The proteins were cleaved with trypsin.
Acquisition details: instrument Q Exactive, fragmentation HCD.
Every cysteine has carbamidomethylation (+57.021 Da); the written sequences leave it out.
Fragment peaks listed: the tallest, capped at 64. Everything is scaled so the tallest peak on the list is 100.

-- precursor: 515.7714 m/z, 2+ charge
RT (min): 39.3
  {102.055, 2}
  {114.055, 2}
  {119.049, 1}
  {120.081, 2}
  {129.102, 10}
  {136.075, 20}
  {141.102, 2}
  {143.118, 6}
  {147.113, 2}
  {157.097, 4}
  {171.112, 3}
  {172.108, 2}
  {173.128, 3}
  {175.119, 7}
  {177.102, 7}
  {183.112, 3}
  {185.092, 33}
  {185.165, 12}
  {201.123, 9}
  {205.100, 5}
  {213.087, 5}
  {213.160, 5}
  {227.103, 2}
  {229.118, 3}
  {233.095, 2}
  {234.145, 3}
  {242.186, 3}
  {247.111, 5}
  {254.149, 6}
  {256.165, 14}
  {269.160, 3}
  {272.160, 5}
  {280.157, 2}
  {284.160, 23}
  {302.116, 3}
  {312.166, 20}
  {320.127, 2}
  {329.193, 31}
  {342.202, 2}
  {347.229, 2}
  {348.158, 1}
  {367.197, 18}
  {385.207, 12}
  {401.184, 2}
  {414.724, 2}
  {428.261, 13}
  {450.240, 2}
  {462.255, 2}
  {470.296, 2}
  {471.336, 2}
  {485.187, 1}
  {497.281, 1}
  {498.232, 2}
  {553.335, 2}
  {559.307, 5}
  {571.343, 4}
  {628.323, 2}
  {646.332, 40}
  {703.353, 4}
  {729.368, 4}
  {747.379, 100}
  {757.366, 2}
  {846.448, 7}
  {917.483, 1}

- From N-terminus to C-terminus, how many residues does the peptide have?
  It has 10 residues.

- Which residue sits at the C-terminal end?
  Arginine (R).

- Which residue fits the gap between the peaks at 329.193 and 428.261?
  Spacing 99.068 -> valine (V), residue mass 99.068.

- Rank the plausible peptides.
  [Acetyl]-AAVTMSVPGR - very high, 99%

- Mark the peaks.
  y1+ (175.119) | y3+ (329.193) | y4+ (428.261) | y6+ (646.332) | y7+ (747.379) | y8+ (846.448) | y9+ (917.483) | b1+ (114.055) | b2+ (185.092) | b3+ (284.160) | b4+ (385.207) | y3-NH3+ (312.166) | y5-H2O+ (497.281) | y6-H2O+ (628.323) | y7-H2O+ (729.368) | y8-H2O++ (414.724) | y9-H2O++ (450.240) | b4-H2O+ (367.197) | b5-H2O+ (498.232) | a2+ (157.097) | a3+ (256.165) | int. AV-CO (143.118) | int. AV (171.112) | int. VT-CO (173.128) | int. VT-H2O (183.112) | int. VT (201.123) | int. TM-CO (205.100) | int. TM (233.095) | int. VPG (254.149) | int. AVT (272.160) | int. TMS-H2O (302.116) | int. TMS (320.127)

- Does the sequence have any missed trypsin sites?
  No site was missed.

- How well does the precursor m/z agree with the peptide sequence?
  Since the calculated m/z is 515.7711, the error works out to +0.5 ppm.

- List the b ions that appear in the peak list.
  b1, b2, b3 and b4.

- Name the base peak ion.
  m/z 747.379 represents y7+, namely the last 7 residues (TMSVPGR), charge 1+.